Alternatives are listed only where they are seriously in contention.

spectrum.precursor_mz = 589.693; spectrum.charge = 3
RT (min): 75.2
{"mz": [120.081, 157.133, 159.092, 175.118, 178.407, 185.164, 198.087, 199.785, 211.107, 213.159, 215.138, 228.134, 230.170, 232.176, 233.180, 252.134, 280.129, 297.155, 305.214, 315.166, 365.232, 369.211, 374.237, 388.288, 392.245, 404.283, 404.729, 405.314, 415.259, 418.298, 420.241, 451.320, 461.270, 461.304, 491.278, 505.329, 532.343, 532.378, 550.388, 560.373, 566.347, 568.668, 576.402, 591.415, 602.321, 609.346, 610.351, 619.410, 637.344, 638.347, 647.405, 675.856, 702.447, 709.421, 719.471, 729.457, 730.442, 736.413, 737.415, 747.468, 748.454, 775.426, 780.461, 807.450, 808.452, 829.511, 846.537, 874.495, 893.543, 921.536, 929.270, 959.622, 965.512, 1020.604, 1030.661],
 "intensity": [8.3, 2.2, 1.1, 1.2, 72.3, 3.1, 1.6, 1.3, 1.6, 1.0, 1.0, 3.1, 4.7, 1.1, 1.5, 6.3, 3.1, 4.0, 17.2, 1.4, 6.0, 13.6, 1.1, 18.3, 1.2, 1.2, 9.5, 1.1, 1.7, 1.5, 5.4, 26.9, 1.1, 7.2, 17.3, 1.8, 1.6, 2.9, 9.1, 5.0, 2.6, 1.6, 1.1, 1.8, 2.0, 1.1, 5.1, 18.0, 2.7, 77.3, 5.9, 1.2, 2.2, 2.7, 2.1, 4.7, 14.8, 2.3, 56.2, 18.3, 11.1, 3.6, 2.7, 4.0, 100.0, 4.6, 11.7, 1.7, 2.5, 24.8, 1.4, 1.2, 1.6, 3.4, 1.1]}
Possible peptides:
1) (tmtpro)-DAFVAIVQS(-h2o)VK(tmtpro) (probable)
PTMs: a TMTpro tag on the N-terminus, dehydration on S9 and a TMTpro tag on K11
Chemical formula: C70[13C]14H137N15[15N]4O21
Monoisotopic mass: 1766.0588 Da
Explained intensity: 69%
Taxon: Homo sapiens
Residues whose order the peaks leave open: none
Peak identities: y(1) 451.320, y(2) 550.388, y(3) 619.410, y(4) 747.468, y(4)^2 374.237, y(5) 846.537, y(6) 959.622, y(7) 1030.661, b(1) 420.241, b(2) 491.278, b(3) 638.347, b(4) 737.415, b(5) 808.452, b(6) 921.536, b(7) 1020.604, y(2)-H2O 532.378, y(4)-H2O 729.457, y(4)-NH3 730.442, y(4)-H2O^2 365.232, y(5)-NH3 829.511, y(5)-NH3^2 415.259, a(1) 392.245, a(3) 610.351, a(4) 709.421, a(5) 780.461, a(6) 893.543, int IV-CO 185.164, int QS(-h2o) 198.087, int IV 213.159, int VQ 228.134, int VQS(-h2o) 297.155, immonium F 120.081, cleaved tag 305.214

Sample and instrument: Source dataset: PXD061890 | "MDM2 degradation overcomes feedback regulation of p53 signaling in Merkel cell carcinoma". The biological source of the sample is Homo sapiens. The digestion used trypsin. Note that the data were acquired on Orbitrap Fusion Lumos with HCD fragmentation.